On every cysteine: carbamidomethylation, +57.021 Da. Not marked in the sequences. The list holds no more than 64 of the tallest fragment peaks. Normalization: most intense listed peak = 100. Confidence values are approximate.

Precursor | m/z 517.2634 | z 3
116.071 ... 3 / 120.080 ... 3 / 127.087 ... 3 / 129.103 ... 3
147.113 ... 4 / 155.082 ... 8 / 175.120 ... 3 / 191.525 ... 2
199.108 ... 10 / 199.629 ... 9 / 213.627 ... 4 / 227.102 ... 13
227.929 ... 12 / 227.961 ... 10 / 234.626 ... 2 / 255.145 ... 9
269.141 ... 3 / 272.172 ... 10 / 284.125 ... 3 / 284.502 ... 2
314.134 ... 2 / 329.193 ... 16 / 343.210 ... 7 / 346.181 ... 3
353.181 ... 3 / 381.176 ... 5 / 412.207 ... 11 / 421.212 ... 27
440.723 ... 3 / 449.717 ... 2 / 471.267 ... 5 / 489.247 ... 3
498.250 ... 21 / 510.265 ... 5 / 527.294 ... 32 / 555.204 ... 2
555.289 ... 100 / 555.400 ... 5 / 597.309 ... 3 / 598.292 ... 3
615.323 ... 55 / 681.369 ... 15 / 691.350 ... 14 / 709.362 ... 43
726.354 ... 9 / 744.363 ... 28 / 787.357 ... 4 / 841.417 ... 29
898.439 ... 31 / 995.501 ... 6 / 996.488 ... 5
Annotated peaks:
- 175.120: y(1)
- 272.172: y(2)
- 343.210: y(3)
- 471.267: y(4)
- 615.323: y(6)
- 744.363: y(7)
- 841.417: y(8)
- 421.212: y(8) 2+
- 898.439: y(9)
- 995.501: y(10)
- 498.250: y(10) 2+
- 329.193: b(3)
- 213.627: b(4) 2+
- 555.289: b(5)
- 709.362: b(7)
- 255.145: y(2)-NH3
- 597.309: y(6)-H2O
- 598.292: y(6)-NH3
- 726.354: y(7)-H2O
- 412.207: y(8)-H2O 2+
- 489.247: y(10)-H2O 2+
- 269.141: b(5)-H2O 2+
- 691.350: b(7)-H2O
- 346.181: b(7)-H2O 2+
- 527.294: a(5)
- 681.369: a(7)
- 127.087: internal PG-CO
- 155.082: internal PG
- 199.108: internal TP
- 227.102: internal PE
- 284.125: internal EPG
- 314.134: internal PES
- 381.176: internal PEPG
Potential peptides:
* RATPEPGPESGQAPR	99%
Modifications: none | Elemental formula: C64H104N22O23 | Theoretical neutral mass: 1548.7645 Da | Precursor mass error: +2.5 ppm | Explained intensity: 87% | Protein match: C2 calcium-dependent domain-containing protein 4C (C2cd4c, Q5HZI2) | Position in protein: 280-294 | Taxon: Mus musculus | Precursor neutral mass: 1548.768 Da

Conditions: The study's record names Mus musculus and Heterocephalus glaber. Sample details: extract: in-gel tryptic digest. The peptides result from digestion with trypsin. These are HCD spectra acquired on Orbitrap Exploris 480.